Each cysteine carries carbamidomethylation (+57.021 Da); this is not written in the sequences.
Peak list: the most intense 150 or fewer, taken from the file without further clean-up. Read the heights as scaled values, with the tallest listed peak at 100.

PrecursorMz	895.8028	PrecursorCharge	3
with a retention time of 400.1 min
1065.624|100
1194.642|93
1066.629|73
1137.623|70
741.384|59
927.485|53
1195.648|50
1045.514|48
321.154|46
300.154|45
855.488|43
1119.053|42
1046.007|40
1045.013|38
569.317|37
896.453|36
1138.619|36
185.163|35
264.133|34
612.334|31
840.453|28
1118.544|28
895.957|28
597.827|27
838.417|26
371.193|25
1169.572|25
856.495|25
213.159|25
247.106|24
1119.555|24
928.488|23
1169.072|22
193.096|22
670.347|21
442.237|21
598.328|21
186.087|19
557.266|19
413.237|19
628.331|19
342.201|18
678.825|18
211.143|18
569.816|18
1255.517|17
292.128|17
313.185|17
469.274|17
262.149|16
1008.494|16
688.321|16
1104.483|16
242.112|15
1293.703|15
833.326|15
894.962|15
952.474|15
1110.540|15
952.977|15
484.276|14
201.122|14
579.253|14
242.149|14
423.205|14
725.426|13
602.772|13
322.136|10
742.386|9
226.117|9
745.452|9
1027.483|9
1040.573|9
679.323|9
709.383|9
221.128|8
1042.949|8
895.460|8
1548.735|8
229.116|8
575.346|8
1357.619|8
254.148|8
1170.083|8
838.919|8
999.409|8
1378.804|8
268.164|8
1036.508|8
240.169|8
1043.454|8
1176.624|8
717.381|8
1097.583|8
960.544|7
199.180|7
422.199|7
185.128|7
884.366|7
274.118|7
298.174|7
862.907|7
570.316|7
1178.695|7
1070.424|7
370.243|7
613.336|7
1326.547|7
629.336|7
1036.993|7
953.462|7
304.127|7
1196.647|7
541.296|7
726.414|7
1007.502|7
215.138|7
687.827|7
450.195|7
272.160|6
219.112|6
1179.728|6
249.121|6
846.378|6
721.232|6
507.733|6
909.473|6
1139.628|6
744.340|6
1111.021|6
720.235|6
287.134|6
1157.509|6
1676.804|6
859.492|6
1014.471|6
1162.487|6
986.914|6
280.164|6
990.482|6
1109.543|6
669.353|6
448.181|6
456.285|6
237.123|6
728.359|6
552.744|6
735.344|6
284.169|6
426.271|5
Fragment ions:
  242.149 int(AAV)
  254.148 int(VGP)
  264.133 a2
  268.164 int(GPI)
  272.160 int(VAT)
  274.118 b2-H2O
  280.164 int(PIS-H2O)
  284.169 y2
  292.128 b2
  298.174 int(PIS)
  300.154 int(AID)
  313.185 int(AAVA)
  370.243 int(KAAV)
  371.193 y7²⁺
  442.237 y4
  552.744 b10-NH3²⁺
  557.266 y5
  569.317 y11²⁺
  569.816 y11²⁺ iso1
  570.316 y11²⁺ iso2
  597.827 y12²⁺
  598.328 y12²⁺ iso1
  670.347 y6
  687.827 b13-H2O²⁺
  688.321 b13-NH3²⁺
  720.235 b6-H2O
  721.232 b6-NH3
  741.384 y7
  742.386 y7 iso1
  833.326 b7-H2O
  840.453 y8
  909.473 y9-H2O
  927.485 y9
  928.488 y9 iso1
  1040.573 y10
  1104.483 b10-NH3
  1137.623 y11
  1138.619 y11 iso1
  1139.628 y11 iso2
  1176.624 y12-H2O
  1194.642 y12
  1195.648 y12 iso1
  1196.647 y12 iso2
  1293.703 y13
  1548.735 b15
Proposed sequence: QYSEDDLKAAVATVGPISVAIDASHK
How sure: highly likely, 90%
Elemental formula: C117H189N31O41; Monoisotopic mass: 2684.3657 Da; Precursor error: +7.8 ppm; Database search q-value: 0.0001; Neutral mass: 2684.387 Da; Residues whose order the peaks leave open: Q1-Y2, S3-T13, A23-S24, H25-K26
Likely interfering peptide: GAGYTFGQDISETFNHTNGLTLVSR, 3+, precursor 895.77. Ions: b3 186.087, y2 262.149, b5 450.195, y5 575.346, y7 745.452, y8 859.492, y9 960.544

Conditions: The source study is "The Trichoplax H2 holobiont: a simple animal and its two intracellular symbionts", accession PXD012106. The biological source of the sample is Trichoplax sp. H2. Sample conditions: material: whole animals. For digestion, trypsin was used. Instrument: Q Exactive, HCD.